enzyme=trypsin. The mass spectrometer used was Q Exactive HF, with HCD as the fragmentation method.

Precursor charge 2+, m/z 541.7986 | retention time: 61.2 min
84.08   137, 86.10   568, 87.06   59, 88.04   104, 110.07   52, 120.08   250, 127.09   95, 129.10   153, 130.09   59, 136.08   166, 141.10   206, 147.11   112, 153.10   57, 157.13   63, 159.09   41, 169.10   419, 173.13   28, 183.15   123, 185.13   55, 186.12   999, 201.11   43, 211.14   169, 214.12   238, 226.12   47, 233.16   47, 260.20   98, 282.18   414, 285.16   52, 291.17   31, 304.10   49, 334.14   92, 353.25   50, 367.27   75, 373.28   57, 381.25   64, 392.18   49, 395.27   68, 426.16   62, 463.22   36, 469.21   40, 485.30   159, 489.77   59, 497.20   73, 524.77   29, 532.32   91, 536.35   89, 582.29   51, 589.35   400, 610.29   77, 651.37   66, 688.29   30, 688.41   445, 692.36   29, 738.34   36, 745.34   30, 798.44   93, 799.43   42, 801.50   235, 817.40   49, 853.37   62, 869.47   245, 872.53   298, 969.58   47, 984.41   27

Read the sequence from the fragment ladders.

Precursor at m/z 541.7986 and 2+, hence neutral mass 1081.583 Da.

Here is the y series, read from the C-terminus and starting from water plus a proton (19.018):
y1 147.11: +128.09 = K
y2 260.20: +113.09 = L/I
y3 373.28: +113.08 = L/I
y4 536.35: +163.07 = Y
y5 651.37: +115.02 = D
y6 798.44: +147.07 = F
y7 869.47: +71.03 = A
Subtract the last y ion from the whole peptide (MH+): 213.12 = a gap consistent with G + R, or N + V

With a proton (1.007) as the starting point, the b ladder from the N-terminus reads:
b2 214.12: +213.11 = a gap consistent with G + R, or N + V
b3 285.16: +71.04 = A

The steps fix <gap 213.11>AFDYLLK, where a mass stands for residues that they leave open. Any L could be I.

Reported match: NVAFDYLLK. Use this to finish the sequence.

NV accounts for the 213.11 gap (calc. 213.111).
Its calculated mass is 1081.581 Da, and the precursor gives 1081.583.

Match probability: 0.99
Fragment annotation:
147.11,y1
260.20,y2
373.28,y3
536.35,y4
651.37,y5
798.44,y6
869.47,y7
214.12,b2
285.16,b3
129.10,y1-H2O
130.09,y1-NH3
87.06,a1
186.12,a2
334.14,int AFD
392.18,int DYL
426.16,int FDY
497.20,int AFDY
84.08,imm K-NH3
86.10,imm L/I
88.04,imm D
120.08,imm F
136.08,imm Y
Further peaks fit a co-eluting peptide: LPAIVGPIFR (2+, m/z 541.84): b2 211.14, b3 282.18, b4 395.27, y4 532.32, y5 589.35, y6 688.41, y7 801.50, y8 872.53